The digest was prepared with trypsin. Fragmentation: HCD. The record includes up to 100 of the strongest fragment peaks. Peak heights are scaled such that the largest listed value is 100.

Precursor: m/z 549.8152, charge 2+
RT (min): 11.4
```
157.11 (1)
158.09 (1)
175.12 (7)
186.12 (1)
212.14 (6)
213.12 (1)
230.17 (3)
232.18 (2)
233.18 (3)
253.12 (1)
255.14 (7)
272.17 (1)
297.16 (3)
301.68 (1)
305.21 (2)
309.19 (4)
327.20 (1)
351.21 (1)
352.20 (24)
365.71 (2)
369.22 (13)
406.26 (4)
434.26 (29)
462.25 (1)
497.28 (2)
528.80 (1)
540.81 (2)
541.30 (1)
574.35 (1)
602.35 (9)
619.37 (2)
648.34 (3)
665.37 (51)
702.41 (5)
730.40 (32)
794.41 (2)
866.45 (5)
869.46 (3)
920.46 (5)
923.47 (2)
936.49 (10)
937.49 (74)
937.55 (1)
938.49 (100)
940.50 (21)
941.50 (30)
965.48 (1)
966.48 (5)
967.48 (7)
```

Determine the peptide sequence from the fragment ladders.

The precursor sits at m/z 549.8152 with charge 2+, so the neutral mass is 1097.616 Da.

For the y series, read from the C-terminus and start from water plus a proton (19.018):
y1 175.12: +156.10 = R
y2 272.17: +97.05 = P
y3 369.22: +97.05 = P
y4 497.28: +128.06 = Q
y6 665.37: +168.09 = a gap consistent with A + P
Mass difference, last y ion to MH+: 433.25 = E with the terminal +304.21

b series, N-terminal residue first, counted from a proton (1.007):
b1 434.26: +433.25 = E with the terminal +304.21
b3 602.35: +168.09 = a gap consistent with A + P
b4 730.40: +128.05 = Q
The whole peptide (MH+ - H2O) lies 350.21 above the last b ion, matching a gap, not read here

Together the steps give [TMTpro]-E[gap 168.09]QPPR, with each open stretch written as its mass.

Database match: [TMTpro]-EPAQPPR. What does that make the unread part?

The gap of 168.09 is PA, calculated 168.090.
Total: 1097.615 Da calculated, 1097.616 Da from the precursor.

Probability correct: 99%
Peak assignments: 665.37: y6; 730.40: b4; 434.26: b1; 352.20: y3-NH3; 369.22: y3; 602.35: b3; 175.12: y1; 255.14: y2-NH3; 702.41: a4; 406.26: a1; 297.16: internal PAQ; 648.34: y6-NH3; 540.81: precursor-H2O(2+); 497.28: y4; 305.21: cleaved tag; 351.21: y3-H2O; 574.35: a3; 158.09: y1-NH3; 272.17: y2; 541.30: precursor-NH3(2+); 157.11: y1-H2O